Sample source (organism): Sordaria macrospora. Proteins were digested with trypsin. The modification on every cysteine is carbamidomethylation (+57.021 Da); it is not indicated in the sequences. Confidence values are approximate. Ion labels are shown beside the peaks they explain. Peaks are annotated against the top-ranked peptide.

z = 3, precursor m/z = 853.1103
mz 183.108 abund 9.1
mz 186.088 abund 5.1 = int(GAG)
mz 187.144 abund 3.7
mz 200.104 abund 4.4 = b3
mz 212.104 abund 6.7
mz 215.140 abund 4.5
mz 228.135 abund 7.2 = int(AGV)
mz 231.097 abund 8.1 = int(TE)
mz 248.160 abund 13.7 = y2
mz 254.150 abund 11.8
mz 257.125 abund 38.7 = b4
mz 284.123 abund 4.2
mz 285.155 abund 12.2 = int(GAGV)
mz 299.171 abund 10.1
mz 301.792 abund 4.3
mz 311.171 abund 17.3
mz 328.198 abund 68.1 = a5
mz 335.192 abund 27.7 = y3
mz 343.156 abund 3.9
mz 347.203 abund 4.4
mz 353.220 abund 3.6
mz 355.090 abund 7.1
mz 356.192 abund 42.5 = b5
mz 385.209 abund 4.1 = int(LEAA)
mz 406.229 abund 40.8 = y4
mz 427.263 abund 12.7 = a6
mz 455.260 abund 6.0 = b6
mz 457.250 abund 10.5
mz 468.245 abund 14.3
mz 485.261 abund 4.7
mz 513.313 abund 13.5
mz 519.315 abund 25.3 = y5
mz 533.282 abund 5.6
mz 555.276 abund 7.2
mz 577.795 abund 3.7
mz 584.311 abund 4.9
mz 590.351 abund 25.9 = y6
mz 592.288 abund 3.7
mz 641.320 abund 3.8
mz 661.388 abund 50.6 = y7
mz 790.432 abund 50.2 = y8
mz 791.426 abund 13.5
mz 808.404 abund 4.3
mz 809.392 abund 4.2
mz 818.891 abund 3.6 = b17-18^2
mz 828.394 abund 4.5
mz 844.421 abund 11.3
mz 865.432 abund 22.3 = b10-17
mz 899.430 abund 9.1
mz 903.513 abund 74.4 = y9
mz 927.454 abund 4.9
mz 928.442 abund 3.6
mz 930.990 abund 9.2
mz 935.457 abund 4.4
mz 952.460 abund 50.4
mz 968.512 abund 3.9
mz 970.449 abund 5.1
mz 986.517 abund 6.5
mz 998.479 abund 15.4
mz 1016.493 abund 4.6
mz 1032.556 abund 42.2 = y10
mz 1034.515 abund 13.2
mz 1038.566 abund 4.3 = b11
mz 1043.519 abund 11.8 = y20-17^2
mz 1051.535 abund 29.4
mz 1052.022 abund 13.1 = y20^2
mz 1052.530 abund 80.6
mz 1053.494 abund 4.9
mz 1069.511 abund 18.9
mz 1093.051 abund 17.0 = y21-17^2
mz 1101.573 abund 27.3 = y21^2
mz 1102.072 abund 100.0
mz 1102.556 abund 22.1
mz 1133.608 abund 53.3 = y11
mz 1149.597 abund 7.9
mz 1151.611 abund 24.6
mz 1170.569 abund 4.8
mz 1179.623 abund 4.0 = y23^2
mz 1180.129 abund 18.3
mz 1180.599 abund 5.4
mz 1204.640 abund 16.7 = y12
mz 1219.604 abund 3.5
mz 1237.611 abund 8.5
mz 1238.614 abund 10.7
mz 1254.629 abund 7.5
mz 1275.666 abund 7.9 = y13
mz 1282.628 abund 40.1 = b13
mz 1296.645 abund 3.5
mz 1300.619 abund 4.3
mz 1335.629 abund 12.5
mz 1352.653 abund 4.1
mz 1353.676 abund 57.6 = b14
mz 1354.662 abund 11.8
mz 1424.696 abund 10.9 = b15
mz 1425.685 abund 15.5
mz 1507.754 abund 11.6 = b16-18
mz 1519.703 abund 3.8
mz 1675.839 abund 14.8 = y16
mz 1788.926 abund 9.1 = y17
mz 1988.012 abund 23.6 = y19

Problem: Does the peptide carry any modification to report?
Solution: The answer is no.

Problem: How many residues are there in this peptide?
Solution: Length: 26 residues.

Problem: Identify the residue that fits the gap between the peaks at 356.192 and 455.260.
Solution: The gap equals 99.068 and corresponds to valine (V), which has a residue mass of 99.068.

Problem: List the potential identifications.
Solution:
1. AGAGVVDQALRDEAATELEAAIASTK | very strong

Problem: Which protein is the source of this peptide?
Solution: Tetratricopeptide SHNi-TPR domain-containing protein (SMACR_07816, A0A8S8ZRA2), residues 331 to 356.

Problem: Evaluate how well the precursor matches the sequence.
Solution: The m/z calculates to 853.1083, so the error is +2.3 ppm.

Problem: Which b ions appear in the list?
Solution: b3, b4, b5, b6, b11, b13, b14 and b15.

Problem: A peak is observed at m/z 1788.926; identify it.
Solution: The peak at m/z 1788.926 is y17: the last 17 residues (LRDEAATELEAAIASTK), charge 1+.